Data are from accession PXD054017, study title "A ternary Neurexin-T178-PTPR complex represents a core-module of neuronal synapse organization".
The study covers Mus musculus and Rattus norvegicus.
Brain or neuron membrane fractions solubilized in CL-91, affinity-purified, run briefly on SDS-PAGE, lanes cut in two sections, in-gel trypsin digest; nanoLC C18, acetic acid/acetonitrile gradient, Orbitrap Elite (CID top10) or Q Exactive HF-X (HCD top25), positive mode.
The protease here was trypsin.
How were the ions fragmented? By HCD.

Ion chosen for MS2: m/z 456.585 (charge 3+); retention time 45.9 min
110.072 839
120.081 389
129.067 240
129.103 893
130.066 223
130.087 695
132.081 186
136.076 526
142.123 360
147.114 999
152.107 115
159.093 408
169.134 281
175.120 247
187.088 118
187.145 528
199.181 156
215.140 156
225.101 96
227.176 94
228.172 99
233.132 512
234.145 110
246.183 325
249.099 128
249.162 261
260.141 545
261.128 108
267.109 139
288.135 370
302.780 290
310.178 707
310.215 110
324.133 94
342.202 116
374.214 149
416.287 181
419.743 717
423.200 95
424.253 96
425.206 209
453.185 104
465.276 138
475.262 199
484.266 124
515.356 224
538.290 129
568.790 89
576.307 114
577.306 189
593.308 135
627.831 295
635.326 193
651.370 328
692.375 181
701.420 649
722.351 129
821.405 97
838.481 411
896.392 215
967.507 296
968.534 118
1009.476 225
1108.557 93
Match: ITWEHGEVGLVK [confident]
Modifications: none
Explained intensity: 55%
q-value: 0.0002
Protein match: Semaphorin-4D (Sema4d, A0A8I6G5Q1)
Measured neutral mass: 1366.733 Da
Ion assignments: [(147.114, "y1"), (246.183, "y2"), (416.287, "y4"), (515.356, "y5"), (701.420, "y7"), (838.481, "y8"), (419.743, "y8^2+"), (484.266, "y9^2+"), (577.306, "y10^2+"), (627.831, "y11^2+"), (215.140, "b2"), (1009.476, "b9"), (129.103, "y1-H2O"), (130.087, "y1-NH3"), (228.172, "y2-H2O"), (475.262, "y9-H2O^2+"), (568.790, "y10-NH3^2+"), (187.145, "a2"), (249.099, "int. EH-H2O"), (260.141, "int. TW-CO"), (267.109, "int. EH"), (288.135, "int. TW"), (324.133, "int. EHG"), (423.200, "int. HGEV"), (110.072, "H immonium"), (159.093, "W immonium")]